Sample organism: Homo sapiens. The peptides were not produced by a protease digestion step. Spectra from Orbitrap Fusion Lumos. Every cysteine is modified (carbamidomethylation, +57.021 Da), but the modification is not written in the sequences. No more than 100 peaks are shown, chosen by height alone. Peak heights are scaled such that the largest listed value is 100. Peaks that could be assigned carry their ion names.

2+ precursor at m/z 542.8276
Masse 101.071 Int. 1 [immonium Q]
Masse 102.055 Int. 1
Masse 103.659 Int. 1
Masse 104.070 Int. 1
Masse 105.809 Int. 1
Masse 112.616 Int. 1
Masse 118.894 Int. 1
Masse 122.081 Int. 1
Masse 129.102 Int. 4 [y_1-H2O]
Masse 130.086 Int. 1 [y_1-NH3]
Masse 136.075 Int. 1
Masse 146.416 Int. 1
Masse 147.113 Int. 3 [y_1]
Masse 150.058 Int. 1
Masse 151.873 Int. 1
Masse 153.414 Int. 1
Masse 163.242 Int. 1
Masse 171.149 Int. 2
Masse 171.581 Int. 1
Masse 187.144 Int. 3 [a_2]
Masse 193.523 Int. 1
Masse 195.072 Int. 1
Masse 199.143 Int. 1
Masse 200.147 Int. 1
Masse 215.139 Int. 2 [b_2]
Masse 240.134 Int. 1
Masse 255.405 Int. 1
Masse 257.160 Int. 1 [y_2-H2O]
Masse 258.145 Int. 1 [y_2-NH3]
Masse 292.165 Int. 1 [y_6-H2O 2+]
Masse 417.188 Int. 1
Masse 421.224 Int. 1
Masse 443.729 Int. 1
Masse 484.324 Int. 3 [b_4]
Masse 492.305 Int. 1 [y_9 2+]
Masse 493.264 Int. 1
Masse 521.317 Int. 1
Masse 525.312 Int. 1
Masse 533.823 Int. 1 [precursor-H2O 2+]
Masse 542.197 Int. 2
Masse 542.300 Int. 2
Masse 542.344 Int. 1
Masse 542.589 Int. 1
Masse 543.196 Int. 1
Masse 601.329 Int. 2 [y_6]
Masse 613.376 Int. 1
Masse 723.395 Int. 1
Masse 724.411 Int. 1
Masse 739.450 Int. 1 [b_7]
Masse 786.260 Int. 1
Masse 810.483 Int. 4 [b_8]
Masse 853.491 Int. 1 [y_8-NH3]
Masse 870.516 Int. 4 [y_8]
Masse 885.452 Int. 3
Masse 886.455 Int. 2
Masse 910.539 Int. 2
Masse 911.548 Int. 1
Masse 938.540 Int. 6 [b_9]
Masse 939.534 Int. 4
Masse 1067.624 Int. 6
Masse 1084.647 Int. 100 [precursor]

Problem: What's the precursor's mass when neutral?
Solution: 1083.641 Da, i.e. (m/z − 1.00728) × 2.

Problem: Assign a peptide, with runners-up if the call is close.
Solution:
* TLLRPGTAQK, probability 99%

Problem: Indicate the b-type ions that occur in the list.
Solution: b2, b4, b7, b8 and b9.

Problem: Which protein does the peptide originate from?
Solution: DNA polymerase delta catalytic subunit (POLD1, P28340), residues 620 to 629.